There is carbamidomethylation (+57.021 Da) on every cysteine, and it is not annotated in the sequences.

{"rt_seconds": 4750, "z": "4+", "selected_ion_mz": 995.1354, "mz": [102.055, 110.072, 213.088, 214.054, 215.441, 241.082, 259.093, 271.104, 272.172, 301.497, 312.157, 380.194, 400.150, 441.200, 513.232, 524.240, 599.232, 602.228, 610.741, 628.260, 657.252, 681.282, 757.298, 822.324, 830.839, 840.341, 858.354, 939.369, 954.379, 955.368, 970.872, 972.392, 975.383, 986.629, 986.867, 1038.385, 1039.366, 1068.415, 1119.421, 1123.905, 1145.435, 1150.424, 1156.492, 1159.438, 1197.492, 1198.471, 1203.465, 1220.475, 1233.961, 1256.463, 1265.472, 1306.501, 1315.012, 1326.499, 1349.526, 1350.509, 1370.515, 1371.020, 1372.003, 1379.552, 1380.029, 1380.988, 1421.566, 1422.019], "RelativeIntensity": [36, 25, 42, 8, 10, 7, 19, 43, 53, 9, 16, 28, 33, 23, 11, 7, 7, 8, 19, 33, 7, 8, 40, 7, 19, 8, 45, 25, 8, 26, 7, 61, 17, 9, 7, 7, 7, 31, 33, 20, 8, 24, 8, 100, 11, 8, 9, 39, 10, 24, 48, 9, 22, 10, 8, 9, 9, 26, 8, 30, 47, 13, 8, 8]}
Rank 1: ELHGEDEEEEEEDEEM[Oxidation]RDAPDVETM[Oxidation]NTEDIEHD [99%]
Calculated mass: 3976.5018 Da | Matched intensity: 76% | Backbone bonds with an ion: 19 of 32 | Protein match: Protein phosphatase 1 regulatory inhibitor subunit 2 (PPP1R2, A0A8V0YUF9) | Order not shown by the fragments: E1-H3, G4-D6, E12-D18, P20-D21, H32-D33
Labelled peaks:
  1159.438 b19(2+)
  972.392 y8
  1265.472 b21(2+)
  858.354 y7
  271.104 y2
  213.088 int. PD
  757.298 y6
  1220.475 y10
  102.055 a1
  628.260 y5
  400.150 y3
  1119.421 y9
  1068.415 b9
  380.194 b3
  955.368 y8-NH3
  1371.020 b23-NH3(2+)
  110.072 Imm-H
  939.369 b8
  1150.424 b19-H2O(2+)
  1256.463 b21-H2O(2+)
  441.200 int. PDVE
  1315.012 b22(2+)
  1123.905 b18(2+)
  259.093 int. EE
  830.839 y14(2+)
  610.741 y10(2+)
  312.157 int. PDV
  513.232 y4
  1326.499 b11
  1370.515 b23-H2O(2+)
  1306.501 b22-NH3(2+)
  840.341 y7-H2O
  602.228 y10-NH3(2+)
  1349.526 y11
  681.282 b6
  954.379 y8-H2O
  241.082 int. EE-H2O
  822.324 y14-NH3(2+)
  599.232 b10(2+)

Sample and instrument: The peptides come from proteins digested with trypsin. Fragmentation by HCD; spectra measured on Q Exactive.